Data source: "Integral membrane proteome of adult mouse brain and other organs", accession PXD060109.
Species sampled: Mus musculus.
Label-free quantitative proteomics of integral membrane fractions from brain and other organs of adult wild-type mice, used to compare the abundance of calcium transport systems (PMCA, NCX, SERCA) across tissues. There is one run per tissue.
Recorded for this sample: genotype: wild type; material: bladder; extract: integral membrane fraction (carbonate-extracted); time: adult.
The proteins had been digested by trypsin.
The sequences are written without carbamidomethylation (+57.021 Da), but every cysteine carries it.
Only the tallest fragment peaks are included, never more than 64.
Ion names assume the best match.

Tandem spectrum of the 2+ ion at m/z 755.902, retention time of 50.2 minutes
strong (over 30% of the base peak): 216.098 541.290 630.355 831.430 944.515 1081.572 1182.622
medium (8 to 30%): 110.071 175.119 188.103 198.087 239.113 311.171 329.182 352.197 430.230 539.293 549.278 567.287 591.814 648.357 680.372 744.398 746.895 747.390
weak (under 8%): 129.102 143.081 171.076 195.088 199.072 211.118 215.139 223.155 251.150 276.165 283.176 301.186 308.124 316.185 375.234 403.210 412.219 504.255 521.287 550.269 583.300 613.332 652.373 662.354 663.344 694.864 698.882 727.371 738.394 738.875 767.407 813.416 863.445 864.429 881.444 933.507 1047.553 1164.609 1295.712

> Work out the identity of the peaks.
{"175.119": "y1 +R", "276.165": "y2 +T", "375.234": "y3 +V", "630.355": "y6 +PGT", "744.398": "y7 +N", "831.430": "y8 +S", "944.515": "y9 +I", "1081.572": "y10 +H", "541.290": "y10(2+)", "1182.622": "y11 +T", "591.814": "y11(2+)", "1295.712": "y12 +I", "648.357": "y12(2+)", "698.882": "y13(2+) +T", "216.098": "b2 +NT", "329.182": "b3 +I", "430.230": "b4 +T", "567.287": "b5 +H", "680.372": "b6 +I", "767.407": "b7 +S", "881.444": "b8 +N", "613.332": "y6-NH3", "727.371": "y7-NH3", "813.416": "y8-H2O", "1164.609": "y11-H2O", "583.300": "y11-NH3(2+)", "198.087": "b2-H2O", "199.072": "b2-NH3", "311.171": "b3-H2O", "412.219": "b4-H2O", "549.278": "b5-H2O", "663.344": "b6-NH3", "188.103": "a2", "301.186": "a3", "539.293": "a5", "652.373": "a6", "746.895": "parent-H2O(2+)", "747.390": "parent-NH3(2+)", "211.118": "internal TH-CO", "215.139": "internal TI", "223.155": "internal HI-CO", "239.113": "internal TH", "251.150": "internal HI", "316.185": "internal TIT", "352.197": "internal ITH", "110.071": "imm(H)"}

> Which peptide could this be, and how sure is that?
{"NTITHISNPGTVTR": "very strong"}

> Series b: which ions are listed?
b2, b3, b4, b5, b6, b7 and b8.